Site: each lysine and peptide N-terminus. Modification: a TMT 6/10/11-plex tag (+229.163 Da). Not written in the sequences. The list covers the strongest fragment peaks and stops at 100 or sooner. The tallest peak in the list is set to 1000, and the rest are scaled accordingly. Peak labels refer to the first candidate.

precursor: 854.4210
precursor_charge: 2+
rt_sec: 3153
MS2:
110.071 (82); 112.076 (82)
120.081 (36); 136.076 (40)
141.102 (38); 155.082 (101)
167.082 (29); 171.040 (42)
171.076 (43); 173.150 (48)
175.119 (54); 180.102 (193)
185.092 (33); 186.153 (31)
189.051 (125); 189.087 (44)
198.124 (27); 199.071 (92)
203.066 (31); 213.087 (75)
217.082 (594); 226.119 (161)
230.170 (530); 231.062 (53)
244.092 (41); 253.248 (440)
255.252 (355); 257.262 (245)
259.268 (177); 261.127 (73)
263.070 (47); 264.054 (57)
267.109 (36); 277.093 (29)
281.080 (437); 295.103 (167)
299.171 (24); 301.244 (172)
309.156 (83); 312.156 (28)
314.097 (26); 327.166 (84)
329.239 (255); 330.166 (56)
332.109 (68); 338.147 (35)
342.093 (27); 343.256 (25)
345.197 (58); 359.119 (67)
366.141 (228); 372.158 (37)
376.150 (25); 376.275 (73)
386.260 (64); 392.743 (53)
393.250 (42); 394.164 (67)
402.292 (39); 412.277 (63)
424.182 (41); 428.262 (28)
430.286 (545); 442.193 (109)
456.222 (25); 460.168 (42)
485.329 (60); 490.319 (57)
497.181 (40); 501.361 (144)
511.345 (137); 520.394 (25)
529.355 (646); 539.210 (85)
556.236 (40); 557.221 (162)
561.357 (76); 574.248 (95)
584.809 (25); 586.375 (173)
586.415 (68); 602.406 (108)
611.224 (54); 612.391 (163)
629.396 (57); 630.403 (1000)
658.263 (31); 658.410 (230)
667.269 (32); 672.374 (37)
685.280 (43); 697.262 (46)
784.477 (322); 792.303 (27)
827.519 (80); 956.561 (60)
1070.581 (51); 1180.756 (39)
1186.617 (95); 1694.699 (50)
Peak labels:
mz,ion
281.080,y2
394.164,y3
329.239,b1
430.286,b2
529.355,b3
630.403,b4
784.477,b6
956.561,b8
1186.617,b10
217.082,y2-CH4SO
263.070,y2-H2O
330.166,y3-CH4SO
376.150,y3-H2O
412.277,b2-H2O
511.345,b3-H2O
612.391,b4-H2O
301.244,a1
402.292,a2
501.361,a3
602.406,a4
226.119,int. PGA
314.097,int. TDD-H2O
327.166,int. TPGA
332.109,int. TDD
359.119,int. DDQ
442.193,int. PGATD
460.168,int. TDDQ
557.221,int. PGATDD
230.170,intact tag
Leading candidate: VTVTPGATDDQIM(ox)D
Estimated confidence: near certain
Runners-up: none
Precursor error: +2.3 ppm | Share of listed intensity explained: 54% | Precursor neutral mass: 1706.827 Da | Order taken from the database: P5-G6, A7-T8, M13-D14

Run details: The biological material was derived from Lathyrus oleraceus subsp. oleraceus. Protein isolate from pea seeds, TMT labelling, fractionation into 8 fractions per plex, LC-MS/MS on Q Exactive. The digestion used trypsin. Mass spectrometer used: Q Exactive.